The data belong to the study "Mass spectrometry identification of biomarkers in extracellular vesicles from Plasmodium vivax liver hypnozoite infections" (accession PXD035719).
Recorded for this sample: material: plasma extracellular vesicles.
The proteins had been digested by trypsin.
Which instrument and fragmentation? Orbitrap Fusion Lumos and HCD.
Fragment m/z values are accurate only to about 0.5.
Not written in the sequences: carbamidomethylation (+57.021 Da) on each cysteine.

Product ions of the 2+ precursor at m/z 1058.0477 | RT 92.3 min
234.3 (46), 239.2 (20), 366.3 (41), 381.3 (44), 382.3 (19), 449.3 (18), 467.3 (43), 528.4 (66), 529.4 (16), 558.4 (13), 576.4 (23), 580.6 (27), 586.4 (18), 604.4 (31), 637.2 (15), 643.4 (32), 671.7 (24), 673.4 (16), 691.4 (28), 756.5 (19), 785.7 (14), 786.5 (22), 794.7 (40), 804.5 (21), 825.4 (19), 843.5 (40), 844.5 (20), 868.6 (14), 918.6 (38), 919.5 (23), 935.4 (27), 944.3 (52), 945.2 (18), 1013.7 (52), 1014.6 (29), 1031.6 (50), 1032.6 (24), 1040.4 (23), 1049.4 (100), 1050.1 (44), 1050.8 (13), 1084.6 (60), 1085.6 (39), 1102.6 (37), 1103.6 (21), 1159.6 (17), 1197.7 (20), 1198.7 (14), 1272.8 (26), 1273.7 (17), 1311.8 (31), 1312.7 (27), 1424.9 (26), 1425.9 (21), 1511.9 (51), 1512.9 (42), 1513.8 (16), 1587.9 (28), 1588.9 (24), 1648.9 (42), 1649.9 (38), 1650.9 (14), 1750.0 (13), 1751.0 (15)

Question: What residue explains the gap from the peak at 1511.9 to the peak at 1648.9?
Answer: The step is 137.0; histidine (H) has residue mass 137.1 and matches it.

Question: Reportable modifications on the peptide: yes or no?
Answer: None.

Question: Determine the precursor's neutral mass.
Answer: Using (m/z − 1.00728) × 2, the mass is 2114.081 Da.

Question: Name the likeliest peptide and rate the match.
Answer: LDHTHSLNIAGLSLDFFSK (near certain, 99%)

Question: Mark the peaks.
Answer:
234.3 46 y2
239.2 20 unknown
366.3 41 b3
381.3 44 y3
382.3 19 unknown
449.3 18 b4-H2O
467.3 43 b4
528.4 66 y4
529.4 16 y4 isotope
558.4 13 unknown
576.4 23 a5
580.6 27 b11 2+
586.4 18 b5-H2O
604.4 31 b5
637.2 15 b12 2+
643.4 32 y5
671.7 24 unknown
673.4 16 b6-H2O
691.4 28 b6
756.5 19 y6
785.7 14 unknown
786.5 22 b7-H2O
794.7 40 b15 2+
804.5 21 b7
825.4 19 y15 2+ or y7-H2O
843.5 40 y7
844.5 20 y7 isotope
868.6 14 unknown
918.6 38 b8
919.5 23 b8 isotope
935.4 27 unknown
944.3 52 y17 2+
945.2 18 unknown
1013.7 52 y9
1014.6 29 unknown
1031.6 50 b9
1032.6 24 b9 isotope
1040.4 23 unknown
1049.4 100 parent-H2O 2+
1050.1 44 unknown
1050.8 13 unknown
1084.6 60 y10
1085.6 39 y10 isotope
1102.6 37 b10
1103.6 21 b10 isotope
1159.6 17 b11
1197.7 20 y11
1198.7 14 y11 isotope
1272.8 26 b12
1273.7 17 b12 isotope
1311.8 31 y12
1312.7 27 y12 isotope
1424.9 26 y13
1425.9 21 y13 isotope
1511.9 51 y14
1512.9 42 y14 isotope
1513.8 16 unknown
1587.9 28 b15
1588.9 24 b15 isotope
1648.9 42 y15
1649.9 38 y15 isotope
1650.9 14 unknown
1750.0 13 y16
1751.0 15 y16 isotope

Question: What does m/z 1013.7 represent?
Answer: m/z: 1013.7 | Ion: y9 | Description: the last 9 residues (GLSLDFFSK), charge 1+

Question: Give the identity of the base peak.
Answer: m/z 1049.4 is due to parent-H2O 2+, that is, the whole peptide after loss of water.